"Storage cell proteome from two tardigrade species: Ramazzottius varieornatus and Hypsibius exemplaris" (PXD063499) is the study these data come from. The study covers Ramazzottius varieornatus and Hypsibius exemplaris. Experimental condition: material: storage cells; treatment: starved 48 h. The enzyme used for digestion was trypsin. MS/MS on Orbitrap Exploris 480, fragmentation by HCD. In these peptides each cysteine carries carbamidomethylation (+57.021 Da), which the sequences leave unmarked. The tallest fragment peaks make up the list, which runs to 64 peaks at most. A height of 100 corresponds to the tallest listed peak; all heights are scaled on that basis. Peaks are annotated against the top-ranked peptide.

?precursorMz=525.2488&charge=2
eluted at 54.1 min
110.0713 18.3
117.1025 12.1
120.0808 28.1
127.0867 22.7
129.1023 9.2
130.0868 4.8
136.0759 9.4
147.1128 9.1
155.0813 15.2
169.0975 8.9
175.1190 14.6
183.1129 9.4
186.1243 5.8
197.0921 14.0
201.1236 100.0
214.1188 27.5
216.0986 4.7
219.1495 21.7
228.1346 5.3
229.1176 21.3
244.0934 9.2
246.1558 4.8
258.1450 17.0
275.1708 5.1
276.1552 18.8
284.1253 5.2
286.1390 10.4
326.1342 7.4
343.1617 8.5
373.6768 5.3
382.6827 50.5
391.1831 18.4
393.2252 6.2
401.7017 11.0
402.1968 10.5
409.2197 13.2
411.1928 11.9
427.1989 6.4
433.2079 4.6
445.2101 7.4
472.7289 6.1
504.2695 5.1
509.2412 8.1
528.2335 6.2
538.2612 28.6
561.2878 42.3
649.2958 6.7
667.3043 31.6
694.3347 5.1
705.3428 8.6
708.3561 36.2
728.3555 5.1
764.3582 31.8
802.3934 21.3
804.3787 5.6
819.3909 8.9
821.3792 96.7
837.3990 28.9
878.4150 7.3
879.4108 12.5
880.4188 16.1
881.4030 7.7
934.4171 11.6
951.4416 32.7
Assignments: 201.1236: a2 | 821.3792: y7 | 382.6827: y6^2 | 764.3582: y6 | 667.3043: y5 | 538.2612: y4 | 127.0867: int. GP-CO | 229.1176: b2 | 258.1450: a3 | 155.0813: int. GP | 175.1190: y1 | 409.2197: y3 | 411.1928: y7^2 | 286.1390: b3 | 136.0759: immonium Y | 649.2958: y5-H2O | 373.6768: y6-H2O^2 | 284.1253: int. GPE | 246.1558: y2
Match: DLGPEEYAR [near certain]
Modifications: none | Molecular formula: C45H68N12O17 | Precursor error: +0.5 ppm | Backbone bonds with an ion: 7 of 8 | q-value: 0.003 | Observed mass: 1048.483 Da
Probable second peptide in the scan: VNEFGIDEK/2 at m/z 525.76, with 147.1128: y1 | 214.1188: b2 | 276.1552: y2 | 343.1617: b3 | 391.1831: y3 | 504.2695: y4 | 561.2878: y5 | 708.3561: y6 | 837.3990: y7 | 951.4416: y8